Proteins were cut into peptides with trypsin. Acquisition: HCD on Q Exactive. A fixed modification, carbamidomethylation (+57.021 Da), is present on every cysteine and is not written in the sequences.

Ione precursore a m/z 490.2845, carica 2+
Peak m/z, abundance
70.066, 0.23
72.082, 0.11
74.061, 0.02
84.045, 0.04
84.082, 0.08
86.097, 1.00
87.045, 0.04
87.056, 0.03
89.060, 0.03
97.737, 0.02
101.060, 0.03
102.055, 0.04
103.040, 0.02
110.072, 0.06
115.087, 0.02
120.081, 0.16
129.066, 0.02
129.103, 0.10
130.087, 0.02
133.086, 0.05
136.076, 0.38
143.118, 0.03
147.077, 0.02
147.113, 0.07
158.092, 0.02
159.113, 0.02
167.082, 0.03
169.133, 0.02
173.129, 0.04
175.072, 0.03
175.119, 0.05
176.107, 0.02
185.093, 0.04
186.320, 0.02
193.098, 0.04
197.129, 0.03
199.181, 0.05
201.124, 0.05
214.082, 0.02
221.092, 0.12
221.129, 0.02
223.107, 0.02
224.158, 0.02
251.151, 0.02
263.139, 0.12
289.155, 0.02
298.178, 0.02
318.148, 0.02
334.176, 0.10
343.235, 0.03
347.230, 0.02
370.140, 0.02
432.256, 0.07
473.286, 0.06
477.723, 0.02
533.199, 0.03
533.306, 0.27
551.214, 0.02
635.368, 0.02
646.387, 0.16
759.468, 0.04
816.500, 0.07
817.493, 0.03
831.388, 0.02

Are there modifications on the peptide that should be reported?
No.

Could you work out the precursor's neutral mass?
The expression (m/z − 1.00728) × 2 evaluates to 978.554 Da.

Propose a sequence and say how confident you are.
- YGLLTGSLR, probability 0.99

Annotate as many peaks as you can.
175.119 y1; 432.256 y4; 533.306 y5; 646.387 y6; 759.468 y7; 816.500 y8; 221.092 b2; 334.176 b3; 158.092 y1-17; 193.098 a2; 173.129 internal SL-28; 201.124 internal SL; 74.061 Imm-T; 86.097 Imm-L/I; 136.076 Imm-Y

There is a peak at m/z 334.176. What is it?
At m/z 334.176 the ion is b3, which denotes the first 3 residues (YGL), charge 1+.

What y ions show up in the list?
y1, y4, y5, y6, y7 and y8.

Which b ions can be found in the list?
b2 and b3.

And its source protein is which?
Glucose N-acetyltransferase 1 (GNT1, Q12096), residues 387 to 395.